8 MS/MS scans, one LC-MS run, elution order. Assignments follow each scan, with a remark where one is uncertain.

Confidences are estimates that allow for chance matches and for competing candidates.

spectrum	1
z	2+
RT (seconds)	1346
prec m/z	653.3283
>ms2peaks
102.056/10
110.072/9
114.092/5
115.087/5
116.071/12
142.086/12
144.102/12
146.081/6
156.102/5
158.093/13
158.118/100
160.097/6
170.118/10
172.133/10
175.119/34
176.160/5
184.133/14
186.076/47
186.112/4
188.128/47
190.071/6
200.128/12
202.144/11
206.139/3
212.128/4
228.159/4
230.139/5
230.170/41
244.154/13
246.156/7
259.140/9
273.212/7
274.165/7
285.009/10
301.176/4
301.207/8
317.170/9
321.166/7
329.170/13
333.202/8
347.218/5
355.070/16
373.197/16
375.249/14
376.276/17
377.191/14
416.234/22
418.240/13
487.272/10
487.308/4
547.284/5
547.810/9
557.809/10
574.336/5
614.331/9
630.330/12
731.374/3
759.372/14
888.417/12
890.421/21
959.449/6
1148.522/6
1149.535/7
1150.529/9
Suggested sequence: (+229.16)-ADAE(+14.02)EEAATR
Confidence: 0.90
Formula: C50[13C]4H89N14[15N]O22
Matched intensity: 29%
Precursor neutral mass: 1304.642 Da
Annotation:
ion	m/z
whole tag	230.170
y(1)	175.119
b(2)	416.234
y(8)	890.421
b(5)	759.372
y(4)	418.240
y(1)-NH3	158.093
b(4)	630.330
b(6)	888.417
b(3)	487.272
immonium E	102.056
y(2)-NH3	259.140
b(1)	301.207
a(1)	273.212
b(7)	959.449
y(5)	547.284
a(5)	731.374

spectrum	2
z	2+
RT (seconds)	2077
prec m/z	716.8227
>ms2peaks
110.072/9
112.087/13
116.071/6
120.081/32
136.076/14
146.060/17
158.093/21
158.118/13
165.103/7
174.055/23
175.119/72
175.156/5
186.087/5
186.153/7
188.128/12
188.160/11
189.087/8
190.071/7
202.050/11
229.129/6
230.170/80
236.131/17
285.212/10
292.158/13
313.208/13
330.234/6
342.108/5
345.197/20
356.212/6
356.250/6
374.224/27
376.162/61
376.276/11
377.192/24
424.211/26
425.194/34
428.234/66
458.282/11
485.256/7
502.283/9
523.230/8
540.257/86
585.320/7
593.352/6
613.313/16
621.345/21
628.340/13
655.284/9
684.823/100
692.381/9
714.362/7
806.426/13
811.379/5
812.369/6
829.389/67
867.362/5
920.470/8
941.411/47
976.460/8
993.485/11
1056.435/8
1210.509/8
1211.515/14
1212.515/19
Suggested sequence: (+229.16)-M(+15.99)DGQTDFW(+31.99)R
Confidence: 0.90
Formula: C58[13C]4H90N15[15N]O21S
Matched intensity: 57%
Precursor neutral mass: 1431.631 Da
Annotation:
ion	m/z
precursor-CH4SO++	684.823
y(3)	540.257
whole tag	230.170
y(1)	175.119
b(6)-CH4SO	829.389
b(2)-CH4SO	428.234
y(2)-NH3	376.162
y(7)	941.411
immonium F	120.081
y(1)-NH3	158.093
b(4)-CH4SO	613.313
immonium R-NH3	112.087
y(4)	655.284
y(8)	1056.435
b(7)-CH4SO	976.460
y(3)-NH3	523.230
b(5)-CH4SO	714.362
b(3)-CH4SO	485.256
y(6)-NH3	867.362

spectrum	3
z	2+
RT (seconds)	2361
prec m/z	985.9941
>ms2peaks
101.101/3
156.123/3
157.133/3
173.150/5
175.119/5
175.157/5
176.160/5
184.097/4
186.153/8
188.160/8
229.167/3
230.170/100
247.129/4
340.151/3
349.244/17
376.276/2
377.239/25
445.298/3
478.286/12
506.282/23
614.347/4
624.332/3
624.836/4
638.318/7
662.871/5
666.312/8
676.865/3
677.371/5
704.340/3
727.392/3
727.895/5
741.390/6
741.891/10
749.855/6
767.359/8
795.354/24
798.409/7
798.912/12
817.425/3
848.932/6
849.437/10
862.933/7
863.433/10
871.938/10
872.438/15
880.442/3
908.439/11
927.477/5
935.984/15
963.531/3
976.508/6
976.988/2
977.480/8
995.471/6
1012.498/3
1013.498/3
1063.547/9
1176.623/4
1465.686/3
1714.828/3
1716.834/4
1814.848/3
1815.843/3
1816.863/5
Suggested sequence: (+229.16)-FEC(+57.02)EISK(+100.02)ENEK(+229.16)
Confidence: 0.85
Formula: C79[13C]8H137N17[15N]2O30S
Matched intensity: 53%
Precursor neutral mass: 1969.974 Da
Annotation:
ion	m/z
whole tag	230.170
b(1)	377.239
b(4)	795.354
b(2)	506.282
a(1)	349.244
a(2)	478.286
b(5)	908.439
y(6)	1063.547
precursor-NH3++	977.480
a(4)	767.359
b(3)	666.312
a(3)	638.318
b(6)	995.471
y(5)	976.508
y(7)	1176.623
a(5)	880.442
precursor-H2O++	976.988
y(1)	376.276

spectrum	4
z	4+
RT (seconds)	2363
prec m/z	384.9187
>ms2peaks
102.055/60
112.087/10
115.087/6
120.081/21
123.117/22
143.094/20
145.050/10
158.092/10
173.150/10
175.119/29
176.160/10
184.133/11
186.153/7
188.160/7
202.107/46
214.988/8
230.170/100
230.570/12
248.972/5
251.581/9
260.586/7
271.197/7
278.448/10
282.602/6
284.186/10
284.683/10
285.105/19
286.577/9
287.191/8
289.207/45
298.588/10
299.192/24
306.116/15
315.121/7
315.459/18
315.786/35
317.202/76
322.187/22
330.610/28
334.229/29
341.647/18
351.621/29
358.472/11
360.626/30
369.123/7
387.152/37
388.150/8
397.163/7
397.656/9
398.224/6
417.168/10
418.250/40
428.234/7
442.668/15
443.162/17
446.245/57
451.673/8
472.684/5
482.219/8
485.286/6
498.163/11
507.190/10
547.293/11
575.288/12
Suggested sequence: (+229.16)-SEEELAEC(+57.02)FR and a calcium ion in place of two protons (+37.947 Da), position not fixed by the fragments
Confidence: 0.90
Precursor neutral mass: 1535.646 Da
Annotation:
ion	m/z
whole tag	230.170
b(1)	317.202
immonium E	102.055
b(2)	446.245
a(1)	289.207
a(2)	418.250
y(5)++	360.626
y(5)-H2O++	351.621
y(1)	175.119
y(2)	322.187
immonium F	120.081
b(3)	575.288
a(3)	547.293
immonium R-NH3	112.087
y(1)-NH3	158.092
y(6)++	417.168
y(3)	482.219
b(2)-H2O	428.234
y(7)-H2O++	472.684

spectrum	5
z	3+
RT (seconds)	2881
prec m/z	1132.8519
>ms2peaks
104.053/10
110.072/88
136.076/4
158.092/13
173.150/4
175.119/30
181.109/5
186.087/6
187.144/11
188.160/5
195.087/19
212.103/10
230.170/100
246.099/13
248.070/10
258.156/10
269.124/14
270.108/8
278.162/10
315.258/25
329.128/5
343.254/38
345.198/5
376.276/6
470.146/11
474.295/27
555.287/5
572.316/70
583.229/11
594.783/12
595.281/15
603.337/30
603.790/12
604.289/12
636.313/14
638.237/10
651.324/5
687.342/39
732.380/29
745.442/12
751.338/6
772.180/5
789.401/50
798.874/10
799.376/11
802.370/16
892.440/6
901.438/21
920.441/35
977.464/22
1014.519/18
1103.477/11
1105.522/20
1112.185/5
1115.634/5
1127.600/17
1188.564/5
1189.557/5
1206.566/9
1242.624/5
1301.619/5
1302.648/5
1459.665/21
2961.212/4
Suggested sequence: (+229.16)-IMEEGMGQTISC(+57.02)PAHGC(+57.02)DILVDDNTVM(+15.99)R with an M+2 precursor
Confidence: 0.90
Formula: C135[13C]4H229N38[15N]O49S5
Matched intensity: 76%
Precursor neutral mass: 3395.534 Da (M+2 peak)
Annotation:
ion	m/z
whole tag	230.170
immonium H	110.072
y(5)-CH4SO	572.316
b(5)	789.401
y(6)-CH4SO	687.342
b(1)	343.254
b(6)	920.441
b(3)	603.337
y(1)	175.119
b(4)	732.380
b(2)	474.295
a(1)	315.258
b(7)	977.464
y(8)-CH4SO	901.438
b(8)	1105.522
int HG	195.087
y(9)-CH4SO	1014.519
y(10)-CH4SO	1127.600
y(7)-CH4SO	802.370
y(5)	636.313
y(1)-NH3	158.092
int HGC(+57.02)D	470.146
immonium M	104.053
int PAHGC(+57.02)D	638.237
int SC(+57.02)	248.070
y(2)-CH4SO	258.156
b(9)	1206.566
y(6)	751.338
int GQ	186.087
a(6)	892.440
b(9)-H2O isotope	1189.557
b(9)-H2O	1188.564
int C(+57.02)PA	329.128
y(11)-CH4SO	1242.624

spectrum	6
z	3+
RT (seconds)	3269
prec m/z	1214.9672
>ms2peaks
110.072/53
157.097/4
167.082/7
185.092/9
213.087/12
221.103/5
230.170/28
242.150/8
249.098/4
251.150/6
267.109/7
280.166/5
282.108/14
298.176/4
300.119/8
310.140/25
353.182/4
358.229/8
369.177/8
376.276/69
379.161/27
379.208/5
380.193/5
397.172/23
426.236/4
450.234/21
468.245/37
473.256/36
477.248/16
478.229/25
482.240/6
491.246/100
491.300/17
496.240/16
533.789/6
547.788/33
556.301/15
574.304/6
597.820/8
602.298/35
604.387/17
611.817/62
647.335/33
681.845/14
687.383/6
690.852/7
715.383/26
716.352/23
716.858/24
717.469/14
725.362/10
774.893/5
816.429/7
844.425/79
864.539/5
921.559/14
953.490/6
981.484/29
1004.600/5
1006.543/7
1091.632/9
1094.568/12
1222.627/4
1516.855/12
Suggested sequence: (+229.16)-QDEIEHLQASSVPPDSVPSLQSM(+15.99)GFLLDK(+229.16) with an M+1 precursor
Confidence: 0.75
Alternative assignments: (+229.16)-QDEIEHLQASSVPP(+15.99)DSVPSLQSMGFLLDK(+229.16) with an M+1 precursor (0.10); (+229.16)-QDEIEHLQASSVPPDSVP(+15.99)SLQSMGFLLDK(+229.16) with an M+1 precursor (0.10); (+229.16)-QDEIEHLQASSVP(+15.99)PDSVPSLQSMGFLLDK(+229.16) with an M+1 precursor (0.10)
The site of the modification is ambiguous.
Precursor neutral mass: 3641.880 Da (M+1 peak)
Annotation (top candidate):
ion	m/z
b(6)++	491.246
b(5)	844.425
y(1)	376.276
b(8)++	611.817
immonium H	110.072
b(2)	473.256
b(3)	602.298
b(9)++	647.335
b(7)++	547.788
b(6)	981.484
whole tag	230.170
b(4)	715.383
int PPD	310.140
int PPDS	397.172
y(2)	491.300
y(3)	604.387
int PPDSV	496.240
y(4)	717.469
int PDS-H2O	282.108
b(10)-H2O++	681.845
y(6)	921.559
int PD	213.087
b(7)	1094.568
y(12)-CH4SO	1516.855
b(11)-H2O++	725.362
y(8)-CH4SO	1091.632
int PS	185.092
int PDS	300.119
int LQ	242.150
b(1)	358.229
int PS-H2O	167.082
b(10)++	690.852
int EH	267.109
a(5)	816.429
b(6)-H2O++	482.240
a(3)	574.304
a(4)	687.383
a(6)	953.490
int HL	251.150
int PSL-H2O	280.166
b(12)-H2O++	774.893
y(5)	864.539
int IEH	380.193
y(7)-CH4SO	1004.600
int HLQ	379.208
b(8)	1222.627
int PSLQ	426.236
int EH-H2O	249.098
int PS-CO	157.097
int PSL	298.176

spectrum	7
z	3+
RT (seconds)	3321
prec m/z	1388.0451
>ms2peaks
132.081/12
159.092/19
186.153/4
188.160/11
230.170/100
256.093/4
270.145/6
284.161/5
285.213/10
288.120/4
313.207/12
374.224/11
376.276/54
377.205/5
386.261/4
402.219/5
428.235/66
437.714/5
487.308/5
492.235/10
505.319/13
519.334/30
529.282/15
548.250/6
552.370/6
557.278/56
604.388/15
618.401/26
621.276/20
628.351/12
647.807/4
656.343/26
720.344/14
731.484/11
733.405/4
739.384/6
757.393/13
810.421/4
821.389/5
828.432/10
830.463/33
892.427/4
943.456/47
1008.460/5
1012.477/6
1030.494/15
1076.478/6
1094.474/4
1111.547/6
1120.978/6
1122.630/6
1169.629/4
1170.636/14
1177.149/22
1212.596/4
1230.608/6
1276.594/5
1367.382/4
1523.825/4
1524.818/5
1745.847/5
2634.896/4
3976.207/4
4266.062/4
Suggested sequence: unknown
Precursor neutral mass: 4161.113 Da

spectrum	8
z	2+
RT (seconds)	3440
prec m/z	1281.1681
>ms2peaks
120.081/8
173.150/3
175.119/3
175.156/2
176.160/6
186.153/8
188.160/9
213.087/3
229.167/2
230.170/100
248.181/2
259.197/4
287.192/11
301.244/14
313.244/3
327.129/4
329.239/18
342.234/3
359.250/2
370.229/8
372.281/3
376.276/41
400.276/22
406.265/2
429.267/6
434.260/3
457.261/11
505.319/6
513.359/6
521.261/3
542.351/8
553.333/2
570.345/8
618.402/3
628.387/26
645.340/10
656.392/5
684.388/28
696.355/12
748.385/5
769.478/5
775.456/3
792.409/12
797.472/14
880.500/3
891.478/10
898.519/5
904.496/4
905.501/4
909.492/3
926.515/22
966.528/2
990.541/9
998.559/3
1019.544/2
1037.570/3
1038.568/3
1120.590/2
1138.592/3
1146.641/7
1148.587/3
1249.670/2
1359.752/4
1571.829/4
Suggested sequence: (+229.16)-GM(+15.99)SLNLEPDNVGVVVFGN(-17.03)DK(+229.16)
Confidence: 0.70
Precursor neutral mass: 2560.322 Da
Annotation:
ion	m/z
whole tag	230.170
y(1)	376.276
b(5)-CH4SO	684.388
b(7)-CH4SO	926.515
b(6)-CH4SO	797.472
y(5)	792.409
b(3)-CH4SO	457.261
b(1)	287.192
y(6)	891.478
y(4)	645.340
y(7)	990.541
b(4)-CH4SO	570.345
b(2)-CH4SO	370.229
immonium F	120.081
y(9)	1146.641
b(5)	748.385
y(11)	1359.752
a(1)	259.197
y(13)	1571.829
int PDN	327.129
b(9)-CH4SO	1138.592
b(3)	521.261
y(1)-NH3	359.250

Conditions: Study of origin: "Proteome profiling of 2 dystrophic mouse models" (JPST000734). The sample is from Mus musculus. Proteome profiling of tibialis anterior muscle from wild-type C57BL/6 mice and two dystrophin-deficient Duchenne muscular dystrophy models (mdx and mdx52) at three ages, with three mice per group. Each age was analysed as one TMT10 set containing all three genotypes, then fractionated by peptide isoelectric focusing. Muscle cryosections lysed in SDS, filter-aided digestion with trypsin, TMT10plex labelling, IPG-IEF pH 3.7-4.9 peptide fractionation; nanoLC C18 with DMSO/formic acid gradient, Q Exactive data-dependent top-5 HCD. Peptides were generated by digestion with trypsin. The mass spectrometer used was Q Exactive, with HCD as the fragmentation method.